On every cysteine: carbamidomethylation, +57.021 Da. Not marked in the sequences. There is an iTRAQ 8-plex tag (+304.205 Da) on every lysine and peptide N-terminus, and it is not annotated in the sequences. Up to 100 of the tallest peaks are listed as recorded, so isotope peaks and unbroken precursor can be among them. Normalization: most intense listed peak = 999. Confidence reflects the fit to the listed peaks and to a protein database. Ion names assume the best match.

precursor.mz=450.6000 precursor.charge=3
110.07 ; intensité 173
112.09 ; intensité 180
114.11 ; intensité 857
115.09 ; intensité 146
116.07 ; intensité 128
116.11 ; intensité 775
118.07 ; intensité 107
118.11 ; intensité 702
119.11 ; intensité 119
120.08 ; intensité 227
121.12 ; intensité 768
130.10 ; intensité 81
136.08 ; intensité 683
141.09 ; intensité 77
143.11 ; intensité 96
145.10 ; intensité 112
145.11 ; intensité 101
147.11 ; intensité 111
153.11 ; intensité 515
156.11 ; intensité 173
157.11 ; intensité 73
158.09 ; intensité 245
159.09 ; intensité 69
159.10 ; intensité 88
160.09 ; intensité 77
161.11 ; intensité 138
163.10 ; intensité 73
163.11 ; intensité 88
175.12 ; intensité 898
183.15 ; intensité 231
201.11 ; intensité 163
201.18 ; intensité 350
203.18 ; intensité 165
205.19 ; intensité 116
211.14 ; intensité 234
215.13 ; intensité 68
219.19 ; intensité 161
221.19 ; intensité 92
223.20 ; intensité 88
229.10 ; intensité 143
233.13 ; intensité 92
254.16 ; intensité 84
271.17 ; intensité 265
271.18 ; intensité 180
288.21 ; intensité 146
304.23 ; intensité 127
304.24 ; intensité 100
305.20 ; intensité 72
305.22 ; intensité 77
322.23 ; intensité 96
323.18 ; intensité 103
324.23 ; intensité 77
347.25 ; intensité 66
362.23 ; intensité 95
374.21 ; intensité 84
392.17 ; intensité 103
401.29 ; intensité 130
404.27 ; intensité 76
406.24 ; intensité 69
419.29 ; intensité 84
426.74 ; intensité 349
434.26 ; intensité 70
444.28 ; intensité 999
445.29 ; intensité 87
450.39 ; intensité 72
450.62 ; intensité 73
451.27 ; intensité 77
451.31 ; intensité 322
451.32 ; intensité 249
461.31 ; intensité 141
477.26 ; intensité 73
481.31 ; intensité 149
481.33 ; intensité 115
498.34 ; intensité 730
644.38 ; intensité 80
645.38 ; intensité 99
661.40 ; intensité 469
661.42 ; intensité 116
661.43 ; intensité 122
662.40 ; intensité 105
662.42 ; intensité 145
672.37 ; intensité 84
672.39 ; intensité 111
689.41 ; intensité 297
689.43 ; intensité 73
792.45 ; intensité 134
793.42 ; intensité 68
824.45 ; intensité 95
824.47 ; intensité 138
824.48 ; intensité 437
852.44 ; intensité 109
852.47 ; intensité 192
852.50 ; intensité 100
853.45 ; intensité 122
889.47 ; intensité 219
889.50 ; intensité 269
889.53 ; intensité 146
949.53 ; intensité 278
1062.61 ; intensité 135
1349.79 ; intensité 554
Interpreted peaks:
- imm. R-17, 112.09
- reporter ion, 114.11
- reporter ion, 116.11
- reporter ion, 118.11
- reporter ion, 119.11
- reporter ion, 121.12
- imm. Y, 136.08
- y1-18, 157.11
- y1-17, 158.09
- y1, 175.12
- y2-17, 271.17
- int. PIL, 324.23
- int. PMY, 392.17
- y3, 401.29
- b4^2, 426.74
- b1, 461.31
- y4-17, 481.31
- y4, 498.34
- y5-17, 644.38
- y5, 661.40
- a3, 661.42
- y5 13C, 662.40
- b3-17, 672.39
- b3, 689.41
- y6, 792.45
- a4, 824.48
- b4, 852.47
- y7, 889.50
- b5, 949.53
- b6, 1062.61
Proposed peptide: RPMYPILR - 0.90
PTMs: only the fixed ones; Theoretical neutral mass: 1348.7956 Da; Source protein: Ubiquitin conjugation factor E4 (UBE4A, A0ABI8A8P0); Position in protein: 753-760; Taxon: Felis catus; Residues the ladder does not order: none

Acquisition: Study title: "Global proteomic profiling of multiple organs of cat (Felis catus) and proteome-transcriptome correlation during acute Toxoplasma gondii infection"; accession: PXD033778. Species of origin: Felis catus. Sample conditions: time: 7 days post-infection. Proteolysis was carried out with trypsin. For these measurements the instrument was TripleTOF 5600.